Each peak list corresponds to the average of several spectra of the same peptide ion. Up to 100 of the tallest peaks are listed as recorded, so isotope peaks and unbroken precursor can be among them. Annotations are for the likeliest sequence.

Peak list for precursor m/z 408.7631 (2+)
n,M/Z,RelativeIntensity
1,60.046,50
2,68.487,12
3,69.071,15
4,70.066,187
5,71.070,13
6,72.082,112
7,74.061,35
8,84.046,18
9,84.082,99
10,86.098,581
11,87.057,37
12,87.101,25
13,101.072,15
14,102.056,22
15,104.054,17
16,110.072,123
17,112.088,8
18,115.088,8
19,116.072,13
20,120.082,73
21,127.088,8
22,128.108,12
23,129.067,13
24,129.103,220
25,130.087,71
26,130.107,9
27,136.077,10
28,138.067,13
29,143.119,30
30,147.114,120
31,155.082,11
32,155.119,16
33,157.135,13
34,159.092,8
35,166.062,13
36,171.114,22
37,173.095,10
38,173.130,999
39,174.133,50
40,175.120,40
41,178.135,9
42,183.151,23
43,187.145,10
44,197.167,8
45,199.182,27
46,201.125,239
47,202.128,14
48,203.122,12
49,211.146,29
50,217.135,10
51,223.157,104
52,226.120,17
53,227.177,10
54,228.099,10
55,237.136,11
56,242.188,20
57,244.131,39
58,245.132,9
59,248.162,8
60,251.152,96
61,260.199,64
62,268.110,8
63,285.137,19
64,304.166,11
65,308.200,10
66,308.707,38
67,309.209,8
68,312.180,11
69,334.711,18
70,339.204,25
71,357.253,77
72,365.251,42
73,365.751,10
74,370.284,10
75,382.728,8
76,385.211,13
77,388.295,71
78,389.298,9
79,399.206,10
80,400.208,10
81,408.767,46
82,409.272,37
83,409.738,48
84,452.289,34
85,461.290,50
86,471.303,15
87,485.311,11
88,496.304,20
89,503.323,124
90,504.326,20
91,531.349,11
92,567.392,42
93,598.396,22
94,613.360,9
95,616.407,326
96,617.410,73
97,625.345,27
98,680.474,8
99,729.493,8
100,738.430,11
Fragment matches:
173.130: a2
86.098: imm L/I
616.407: y5
201.125: b2
129.103: y1-H2O
503.323: y4
147.114: y1
84.082: imm K-NH3
617.410: y5 iso1
388.295: y3
130.087: y1-NH3
260.199: y2
60.046: a1
174.133: a2 iso1
408.767: p++
365.251: y6++
244.131: int. DK
308.707: y5++
409.272: p++ iso1
199.182: int. LL-CO
87.101: imm L/I iso1
598.396: y5-H2O
242.188: y2-H2O
504.326: y4 iso1
202.128: b2 iso1
485.311: y4-H2O
365.751: y6++ iso1
370.284: y3-H2O
227.177: int. LL
389.298: y3 iso1
130.107: y1-H2O iso1
245.132: int. DK iso1
729.493: y6
309.209: y5++ iso1
Interpretation: SLLDKLK
Estimated probability: 99%
Alternative assignments: -
Molecular formula: C37H69N9O11 | Calculated monoisotopic mass: 815.5117 Da | Share of listed intensity explained: 66% | Protein match: Protease 4 (sppA, P08395) | Position in protein: 191-197 | Residues whose order the peaks leave open: none

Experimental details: organism=Escherichia coli. Fragment ions were generated by HCD.